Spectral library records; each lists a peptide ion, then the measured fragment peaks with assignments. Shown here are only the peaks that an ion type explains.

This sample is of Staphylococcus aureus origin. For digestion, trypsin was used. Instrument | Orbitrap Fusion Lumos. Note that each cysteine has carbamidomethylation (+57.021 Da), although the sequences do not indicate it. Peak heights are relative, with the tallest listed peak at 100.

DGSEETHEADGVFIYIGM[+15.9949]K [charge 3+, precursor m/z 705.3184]
120.080 31 imm. F
129.102 6 y1-H2O
136.075 8 imm. Y
145.061 2 a2
147.113 3 y1
173.055 6 b2
230.148 3 y2-CH4SO
233.164 18 int. FI-CO
249.160 7 int. IY-CO
261.159 7 int. FI
277.156 3 int. IY
287.171 10 y3-CH4SO
294.148 5 y2
334.176 3 int. YIG
351.169 25 y3
400.255 12 y4-CH4SO
424.220 3 int. FIY
464.254 19 y4
481.213 5 int. YIGM[+15.9949]
555.706 4 b11-H2O(2+)
563.318 50 y5-CH4SO
564.706 4 b11(2+)
627.317 63 y5
676.404 25 y6-CH4SO
738.271 3 b7-H2O
740.404 32 y6
756.282 6 b7
823.471 39 y7-CH4SO
885.318 17 b8
887.471 43 y7
938.355 6 b9-H2O
956.357 15 b9
1071.389 22 b10
1110.397 13 b11-H2O
1128.406 100 b11
1199.478 22 a12
1209.471 18 b12-H2O
1227.475 63 b12
1374.551 23 b13
Reliability: 99%